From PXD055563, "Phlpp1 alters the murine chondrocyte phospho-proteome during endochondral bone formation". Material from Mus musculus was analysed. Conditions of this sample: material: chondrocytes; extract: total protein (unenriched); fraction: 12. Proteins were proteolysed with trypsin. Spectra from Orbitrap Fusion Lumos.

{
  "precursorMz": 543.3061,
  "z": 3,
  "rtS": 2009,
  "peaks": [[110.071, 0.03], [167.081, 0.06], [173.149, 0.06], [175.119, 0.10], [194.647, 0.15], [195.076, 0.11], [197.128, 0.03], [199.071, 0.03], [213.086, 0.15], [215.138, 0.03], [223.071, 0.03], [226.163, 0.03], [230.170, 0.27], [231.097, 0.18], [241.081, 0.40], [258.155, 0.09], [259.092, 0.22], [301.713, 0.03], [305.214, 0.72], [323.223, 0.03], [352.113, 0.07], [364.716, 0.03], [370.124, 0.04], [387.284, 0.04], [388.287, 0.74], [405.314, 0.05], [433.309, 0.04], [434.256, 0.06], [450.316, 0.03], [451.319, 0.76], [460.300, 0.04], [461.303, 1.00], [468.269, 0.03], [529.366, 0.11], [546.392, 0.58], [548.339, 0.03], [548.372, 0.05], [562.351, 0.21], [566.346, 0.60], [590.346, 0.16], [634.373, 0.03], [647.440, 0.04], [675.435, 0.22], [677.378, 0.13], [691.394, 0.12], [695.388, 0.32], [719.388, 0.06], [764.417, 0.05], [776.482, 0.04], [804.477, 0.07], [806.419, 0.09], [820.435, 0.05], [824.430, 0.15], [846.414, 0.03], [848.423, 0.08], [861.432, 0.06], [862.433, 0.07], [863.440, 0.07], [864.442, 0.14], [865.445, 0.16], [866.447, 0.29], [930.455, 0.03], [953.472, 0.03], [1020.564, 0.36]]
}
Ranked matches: {"LK[+304.2071]EEEEDK[+304.2071]": "99%"}
PTMs: a TMTpro tag on K2 and a TMTpro tag on K8
Formula: C58[13C]14H120N12[15N]4O25
Theoretical neutral mass: 1626.8962 Da
Bond coverage: 6 of 7
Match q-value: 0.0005
From protein: Calreticulin (Calr, P14211)
Taxon: Mus musculus
Residues the ladder does not order: L1-K2
Assignments:
- y1++, 226.163
- tag ion, 305.214
- y1-H2O+, 433.309
- y1+, 451.319
- b2-NH3+, 529.366
- b2+, 546.392
- y2-H2O+, 548.339
- y2+, 566.346
- a3+, 647.440
- b3+, 675.435
- y3-H2O+, 677.378
- int(K[+304.2071]EE), 691.394
- y3+, 695.388
- a4+, 776.482
- b4+, 804.477
- y4-H2O+, 806.419
- int(K[+304.2071]EEE), 820.435
- y4+, 824.430
- y5+, 953.472